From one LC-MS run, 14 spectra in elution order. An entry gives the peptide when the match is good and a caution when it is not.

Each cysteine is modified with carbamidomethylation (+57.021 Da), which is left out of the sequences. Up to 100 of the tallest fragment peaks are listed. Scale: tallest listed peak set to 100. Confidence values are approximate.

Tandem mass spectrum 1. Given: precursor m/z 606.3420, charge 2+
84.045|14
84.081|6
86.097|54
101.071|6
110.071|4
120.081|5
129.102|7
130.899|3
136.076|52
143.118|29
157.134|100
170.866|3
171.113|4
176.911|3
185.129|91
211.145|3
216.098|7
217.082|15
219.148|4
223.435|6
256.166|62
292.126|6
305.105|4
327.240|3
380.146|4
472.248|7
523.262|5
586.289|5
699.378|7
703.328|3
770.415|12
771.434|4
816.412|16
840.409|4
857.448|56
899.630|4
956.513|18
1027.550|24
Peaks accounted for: 472.248 y4, 586.289 y5 +N, 699.378 y6 +L, 770.415 y7 +A, 857.448 y8 +S, 956.513 y9 +V, 1027.550 y10 +A, 185.129 b2 +AI, 256.166 b3 +A, 129.102 y1-H2O, 840.409 y8-NH3, 157.134 a2, 143.118 int. AV-CO, 171.113 int. AV, 84.081 immonium K-NH3, 86.097 immonium L/I, 110.071 immonium H
Candidates, best first:
1) AIAVSALNHTSK	99%

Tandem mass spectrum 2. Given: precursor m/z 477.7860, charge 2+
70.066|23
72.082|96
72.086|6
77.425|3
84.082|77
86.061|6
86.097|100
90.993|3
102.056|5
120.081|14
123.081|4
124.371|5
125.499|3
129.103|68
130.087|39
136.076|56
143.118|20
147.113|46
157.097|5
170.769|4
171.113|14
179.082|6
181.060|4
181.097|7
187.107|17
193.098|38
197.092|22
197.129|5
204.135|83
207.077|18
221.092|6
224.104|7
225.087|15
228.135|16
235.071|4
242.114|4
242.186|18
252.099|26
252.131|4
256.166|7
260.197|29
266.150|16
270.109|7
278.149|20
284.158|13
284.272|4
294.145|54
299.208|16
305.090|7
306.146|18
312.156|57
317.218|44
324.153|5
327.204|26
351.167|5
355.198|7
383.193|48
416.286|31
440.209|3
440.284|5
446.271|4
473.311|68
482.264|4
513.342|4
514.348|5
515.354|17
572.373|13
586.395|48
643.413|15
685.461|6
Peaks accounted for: 147.113 y1 +K, 515.354 y4 +K(+27.99)LV, 572.373 y5 +G, 383.193 b4, 440.209 b5 +G, 355.198 b7^2 +K(+27.99)L, 129.103 y1-H2O, 130.087 y1-NH3, 181.097 b2-H2O, 171.113 a2, 224.104 int. SPG-H2O, 242.114 int. SPG, 327.204 int. GK(+27.99)L, 70.066 immonium P, 72.082 immonium V, 84.082 immonium K-NH3, 86.097 immonium L/I
Candidates, best first:
1) TPSPGK(+27.99)LVK	90%

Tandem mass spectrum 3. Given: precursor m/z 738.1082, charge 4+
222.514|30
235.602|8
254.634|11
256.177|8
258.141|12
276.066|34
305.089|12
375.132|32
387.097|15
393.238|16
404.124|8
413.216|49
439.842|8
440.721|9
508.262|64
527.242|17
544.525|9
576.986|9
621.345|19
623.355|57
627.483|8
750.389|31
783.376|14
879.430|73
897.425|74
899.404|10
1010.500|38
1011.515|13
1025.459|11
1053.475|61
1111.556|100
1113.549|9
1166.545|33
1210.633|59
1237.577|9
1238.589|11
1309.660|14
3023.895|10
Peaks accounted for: no assignments
Candidates, best first: no confident match

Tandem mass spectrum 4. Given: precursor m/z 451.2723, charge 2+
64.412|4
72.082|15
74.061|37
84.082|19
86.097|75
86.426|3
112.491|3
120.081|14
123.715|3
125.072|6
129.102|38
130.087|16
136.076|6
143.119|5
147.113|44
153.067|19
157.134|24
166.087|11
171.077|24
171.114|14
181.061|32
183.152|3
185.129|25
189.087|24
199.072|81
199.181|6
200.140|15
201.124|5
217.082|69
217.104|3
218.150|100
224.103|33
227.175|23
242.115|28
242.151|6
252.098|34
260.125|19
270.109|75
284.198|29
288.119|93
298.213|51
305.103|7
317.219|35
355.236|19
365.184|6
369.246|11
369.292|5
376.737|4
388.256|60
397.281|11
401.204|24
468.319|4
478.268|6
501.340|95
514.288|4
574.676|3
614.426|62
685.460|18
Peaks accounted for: 147.113 y1 +K, 218.150 y2 +A, 317.219 y3 +V, 388.256 y4 +A, 501.340 y5 +L, 614.426 y6 +I, 685.460 y7 +A, 217.082 b2 +(+27.99)-ST, 288.119 b3 +A, 401.204 b4 +I, 514.288 b5 +L, 129.102 y1-H2O, 130.087 y1-NH3, 200.140 y2-H2O, 201.124 y2-NH3, 199.072 b2-H2O, 270.109 b3-H2O, 189.087 a2, 260.125 a3, 143.119 int. AV-CO, 157.134 int. AI-CO, 171.114 int. AV, 185.129 int. AI, 199.181 int. IL-CO, 227.175 int. IL, 242.151 int. AVA, 284.198 int. LAV, 298.213 int. AIL, 355.236 int. LAVA, 397.281 int. ILAV, 72.082 immonium V, 74.061 immonium T, 84.082 immonium K-NH3, 86.097 immonium L/I
Candidates, best first:
1) (+27.99)-STAILAVAK	85%

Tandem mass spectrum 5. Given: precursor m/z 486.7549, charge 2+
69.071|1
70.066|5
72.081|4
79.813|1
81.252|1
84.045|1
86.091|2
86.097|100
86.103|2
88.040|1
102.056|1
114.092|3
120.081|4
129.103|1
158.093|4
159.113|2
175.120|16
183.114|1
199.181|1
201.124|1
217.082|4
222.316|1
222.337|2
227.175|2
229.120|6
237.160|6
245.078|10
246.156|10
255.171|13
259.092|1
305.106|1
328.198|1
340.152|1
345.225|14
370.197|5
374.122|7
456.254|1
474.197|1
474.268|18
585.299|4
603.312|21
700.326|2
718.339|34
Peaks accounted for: 175.120 y1 +R, 246.156 y2 +A, 345.225 y3 +V, 474.268 y4 +E, 603.312 y5 +E, 718.339 y6 +D, 255.171 b2 +(+27.99)-IL, 370.197 b3 +D, 158.093 y1-NH3, 328.198 y3-NH3, 456.254 y4-H2O, 585.299 y5-H2O, 700.326 y6-H2O, 237.160 b2-H2O, 114.092 a1, 227.175 a2, 201.124 int. LD-CO, 217.082 int. DE-CO, 229.120 int. LD, 245.078 int. DE, 259.092 int. EE, 374.122 int. DEE, 72.081 immonium V, 84.045 immonium E-H2O, 86.097 immonium L/I, 88.040 immonium D, 102.056 immonium E
Candidates, best first:
1) (+27.99)-ILDEEVAR	85%

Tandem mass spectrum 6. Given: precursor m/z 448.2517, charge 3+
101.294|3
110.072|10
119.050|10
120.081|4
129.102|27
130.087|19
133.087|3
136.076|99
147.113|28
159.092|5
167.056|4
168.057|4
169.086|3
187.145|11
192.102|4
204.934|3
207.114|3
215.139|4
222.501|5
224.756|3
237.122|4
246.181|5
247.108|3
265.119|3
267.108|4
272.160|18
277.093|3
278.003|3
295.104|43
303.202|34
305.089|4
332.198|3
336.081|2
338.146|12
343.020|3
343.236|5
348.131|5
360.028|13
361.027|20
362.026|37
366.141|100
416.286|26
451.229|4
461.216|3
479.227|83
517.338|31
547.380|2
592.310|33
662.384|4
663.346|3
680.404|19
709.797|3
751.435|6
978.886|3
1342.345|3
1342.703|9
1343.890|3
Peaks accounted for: 147.113 y1 +K, 246.181 y2 +V, 303.202 y3 +G, 416.286 y4 +L, 517.338 y5 +T, 680.404 y6 +Y, 751.435 y7 +A, 295.104 b2 +(+27.99)-EH, 366.141 b3 +A, 479.227 b4 +L, 592.310 b5 +L, 663.346 b6 +A, 129.102 y1-H2O, 130.087 y1-NH3, 662.384 y6-H2O, 277.093 b2-H2O, 348.131 b3-H2O, 461.216 b4-H2O, 267.108 a2, 338.146 a3, 451.229 a4, 187.145 int. TL-CO, 215.139 int. TL, 237.122 int. YT-CO, 247.108 int. YT-H2O, 265.119 int. YT, 272.160 int. TLG, 110.072 immonium H, 136.076 immonium Y
Candidates, best first:
1) (+27.99)-EHALLAYTLGVK	90%

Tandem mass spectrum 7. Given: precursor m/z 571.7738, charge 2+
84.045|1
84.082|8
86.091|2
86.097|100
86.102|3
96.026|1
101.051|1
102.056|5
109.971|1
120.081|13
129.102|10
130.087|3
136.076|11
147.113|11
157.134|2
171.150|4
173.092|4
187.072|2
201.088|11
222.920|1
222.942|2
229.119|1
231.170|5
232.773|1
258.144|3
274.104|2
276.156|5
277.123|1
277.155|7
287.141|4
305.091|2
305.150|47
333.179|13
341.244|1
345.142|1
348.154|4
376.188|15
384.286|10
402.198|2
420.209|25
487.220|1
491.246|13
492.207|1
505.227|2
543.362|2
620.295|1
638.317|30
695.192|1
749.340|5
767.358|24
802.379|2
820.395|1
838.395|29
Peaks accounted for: 147.113 y1 +K, 276.156 y2 +E, 333.179 y3 +G, 420.209 y4 +S, 491.246 y5 +A, 638.317 y6 +F, 767.358 y7 +E, 838.395 y8 +A, 305.150 b2 +(+27.99)-YL, 376.188 b3 +A, 505.227 b4 +E, 129.102 y1-H2O, 130.087 y1-NH3, 258.144 y2-H2O, 402.198 y4-H2O, 749.340 y7-H2O, 287.141 b2-H2O, 487.220 b4-H2O, 277.155 a2, 173.092 int. AE-CO, 187.072 int. GE, 201.088 int. AE, 274.104 int. SGE, 345.142 int. ASGE, 348.154 int. AEF, 84.045 immonium E-H2O, 84.082 immonium K-NH3, 86.097 immonium L/I, 102.056 immonium E, 120.081 immonium F, 136.076 immonium Y
Candidates, best first:
1) (+27.99)-YLAEFASGEK	85%

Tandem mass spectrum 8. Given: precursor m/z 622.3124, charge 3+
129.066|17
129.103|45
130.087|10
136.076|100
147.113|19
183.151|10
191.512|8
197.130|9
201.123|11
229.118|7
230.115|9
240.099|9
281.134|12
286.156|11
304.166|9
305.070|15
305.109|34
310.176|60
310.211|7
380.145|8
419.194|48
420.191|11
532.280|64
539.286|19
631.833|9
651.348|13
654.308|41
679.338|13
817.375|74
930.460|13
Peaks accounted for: 147.113 y1 +K, 310.176 y2 +Y, 539.286 y4 +TQ, 654.308 y5 +D, 817.375 y6 +Y, 930.460 y7 +I, 304.166 b2 +(+27.99)-FK, 419.194 b3 +D, 532.280 b4 +I, 679.338 b5 +F, 129.103 y1-H2O, 130.087 y1-NH3, 286.156 b2-H2O, 651.348 a5, 201.123 int. DI-CO, 229.118 int. DI, 230.115 int. TQ, 380.145 int. YDT, 136.076 immonium Y
Candidates, best first:
1) (+27.99)-FKDIFQQIYDTQYK	90%

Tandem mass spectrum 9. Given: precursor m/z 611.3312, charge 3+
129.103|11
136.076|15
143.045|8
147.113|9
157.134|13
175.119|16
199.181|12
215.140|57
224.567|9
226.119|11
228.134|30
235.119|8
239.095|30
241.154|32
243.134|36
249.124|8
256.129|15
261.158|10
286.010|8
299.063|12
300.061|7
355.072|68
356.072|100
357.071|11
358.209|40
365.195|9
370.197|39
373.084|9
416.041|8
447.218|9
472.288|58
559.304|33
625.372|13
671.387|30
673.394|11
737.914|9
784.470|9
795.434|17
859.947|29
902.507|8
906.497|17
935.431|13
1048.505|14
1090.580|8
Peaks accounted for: 175.119 y1 +R, 472.288 y4 +PLS, 671.387 y6 +AQ, 784.470 y7 +L, 673.394 y12^2, 737.914 y13^2 +E, 795.434 y14^2 +D, 859.947 y15^2 +E, 243.134 b2 +IE, 935.431 b8, 1048.505 b9 +I, 358.209 y3-NH3, 228.134 y4-NH3^2, 215.140 a2
Candidates, best first:
1) IEDEEILAILAQPLSR plus a sodium ion in place of a proton (+21.982 Da), site not determined	90%

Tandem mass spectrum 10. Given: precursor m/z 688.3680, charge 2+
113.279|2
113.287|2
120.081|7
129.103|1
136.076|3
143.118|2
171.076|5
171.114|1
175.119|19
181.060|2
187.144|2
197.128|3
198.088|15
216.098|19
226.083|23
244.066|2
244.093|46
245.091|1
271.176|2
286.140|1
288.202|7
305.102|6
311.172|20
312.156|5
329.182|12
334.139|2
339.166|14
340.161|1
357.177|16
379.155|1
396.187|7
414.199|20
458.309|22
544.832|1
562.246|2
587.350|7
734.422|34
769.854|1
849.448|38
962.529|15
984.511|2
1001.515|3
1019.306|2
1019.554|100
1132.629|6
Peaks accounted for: 175.119 y1 +R, 288.202 y2 +I, 458.309 y4 +GL, 587.350 y5 +E, 734.422 y6 +F, 849.448 y7 +D, 962.529 y8 +L, 1019.554 y9 +G, 1132.629 y10 +I, 244.093 b2 +(+27.99)-NT, 357.177 b3 +I, 414.199 b4 +G, 271.176 y2-NH3, 226.083 b2-H2O, 339.166 b3-H2O, 396.187 b4-H2O, 216.098 a2, 329.182 a3, 143.118 int. IG-CO, 171.114 int. IG, 286.140 int. GLD, 334.139 int. FEG, 120.081 immonium F
Candidates, best first:
1) (+27.99)-NTIGLDFEGLIR	85%

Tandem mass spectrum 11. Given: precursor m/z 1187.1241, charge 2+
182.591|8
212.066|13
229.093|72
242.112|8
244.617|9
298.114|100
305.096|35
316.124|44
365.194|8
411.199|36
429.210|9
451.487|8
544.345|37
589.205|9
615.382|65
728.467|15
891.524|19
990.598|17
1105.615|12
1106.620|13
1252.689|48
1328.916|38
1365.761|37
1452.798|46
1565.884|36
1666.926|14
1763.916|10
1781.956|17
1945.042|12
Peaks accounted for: 544.345 y5, 615.382 y6 +A, 728.467 y7 +I, 891.524 y8 +Y, 990.598 y9 +V, 1105.615 y10 +D, 1252.689 y11 +F, 1365.761 y12 +I, 1452.798 y13 +S, 1565.884 y14 +L, 1666.926 y15 +T, 1781.956 y16 +N(+0.98), 1945.042 y17 +Y, 229.093 b2 +NN, 316.124 b3 +S, 429.210 b4 +L, 212.066 b2-NH3, 298.114 b3-H2O, 411.199 b4-H2O, 1106.620 y10 iso1
Candidates, best first:
1) NNSLYN(+0.98)TLSIFDVYIAGQVLK	90%

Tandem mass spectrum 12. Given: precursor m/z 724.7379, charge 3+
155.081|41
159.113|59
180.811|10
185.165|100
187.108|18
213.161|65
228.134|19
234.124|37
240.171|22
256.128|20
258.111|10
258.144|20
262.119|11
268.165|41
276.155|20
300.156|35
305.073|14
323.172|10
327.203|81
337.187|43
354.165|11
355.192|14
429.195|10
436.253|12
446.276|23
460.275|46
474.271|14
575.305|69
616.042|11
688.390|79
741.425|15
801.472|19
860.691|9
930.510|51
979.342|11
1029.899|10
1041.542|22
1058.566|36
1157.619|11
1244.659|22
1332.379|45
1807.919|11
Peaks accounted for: 276.155 y2 +EK, 460.275 y4 +AL, 575.305 y5 +D, 688.390 y6 +L, 801.472 y7 +L, 930.510 y8 +E, 1058.566 y9 +Q, 1157.619 y10 +V, 1244.659 y11 +S, 213.161 b2 +VI, 327.203 b3 +N, 474.271 b4 +F, 741.425 b7 +PGI, 258.144 y2-H2O, 1041.542 y9-NH3, 185.165 a2, 446.276 a4, 155.081 int. PG, 159.113 int. SV-CO, 187.108 int. SV, 228.134 int. IN, 234.124 int. NF-CO, 262.119 int. NF, 268.165 int. PGI, 300.156 int. LDA, 429.195 int. DALE
Candidates, best first:
1) VINFPGISVSVQELLDALEK as its M+1 isotope	99%

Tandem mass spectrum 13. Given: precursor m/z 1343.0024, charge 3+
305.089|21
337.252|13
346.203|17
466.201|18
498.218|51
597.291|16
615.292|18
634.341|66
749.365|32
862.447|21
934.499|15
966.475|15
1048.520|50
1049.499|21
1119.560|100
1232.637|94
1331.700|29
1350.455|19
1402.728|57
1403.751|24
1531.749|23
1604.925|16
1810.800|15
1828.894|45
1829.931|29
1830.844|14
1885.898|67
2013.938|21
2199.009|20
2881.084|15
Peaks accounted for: 634.341 y6, 749.365 y7 +D, 862.447 y8 +L, 1048.520 y10 +DA, 1119.560 y11 +A, 1232.637 y12 +L, 1331.700 y13 +V, 1402.728 y14 +A, 1828.894 y18, 615.292 b6, 498.218 b5-H2O, 597.291 b6-H2O
Candidates, best first:
1) ESGLEVSQEQLDGWGLVALQGPEAEAVLADALDGTTDLK as its M+2 isotope	60%
2) ESGLEVSQEQ(+0.98)LDGWGLVALQGPEAEAVLADALDGTTDLK as its M+1 isotope	10%
3) ESGLEVSQ(+0.98)EQLDGWGLVALQGPEAEAVLADALDGTTDLK as its M+1 isotope	10%
4) ESGLEVSQEQLDGWGLVALQ(+0.98)GPEAEAVLADALDGTTDLK as its M+1 isotope	5%

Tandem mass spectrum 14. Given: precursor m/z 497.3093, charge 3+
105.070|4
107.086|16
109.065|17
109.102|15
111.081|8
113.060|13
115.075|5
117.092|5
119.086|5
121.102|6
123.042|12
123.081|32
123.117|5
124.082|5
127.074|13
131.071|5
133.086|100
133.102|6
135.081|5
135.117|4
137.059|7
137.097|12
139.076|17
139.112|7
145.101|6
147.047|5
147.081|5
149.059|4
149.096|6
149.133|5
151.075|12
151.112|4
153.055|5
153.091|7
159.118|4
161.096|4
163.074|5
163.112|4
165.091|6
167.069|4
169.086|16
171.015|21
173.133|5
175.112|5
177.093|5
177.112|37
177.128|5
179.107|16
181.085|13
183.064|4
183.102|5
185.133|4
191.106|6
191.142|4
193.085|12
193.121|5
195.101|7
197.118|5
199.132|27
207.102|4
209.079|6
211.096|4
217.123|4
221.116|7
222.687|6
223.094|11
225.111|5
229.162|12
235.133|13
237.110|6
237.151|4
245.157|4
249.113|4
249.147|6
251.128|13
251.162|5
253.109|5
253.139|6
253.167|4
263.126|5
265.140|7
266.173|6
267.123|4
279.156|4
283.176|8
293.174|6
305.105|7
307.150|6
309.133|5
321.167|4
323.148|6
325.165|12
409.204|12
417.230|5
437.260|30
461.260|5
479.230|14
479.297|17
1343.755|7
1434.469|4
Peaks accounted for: no assignments
Candidates, best first: no peptide assigned

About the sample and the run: Sampled organism(s): Sordaria macrospora. Experimental condition: genotype: wild type; medium: SWG medium. The proteins were cleaved with trypsin. Instrument: Q Exactive HF; fragmentation: HCD.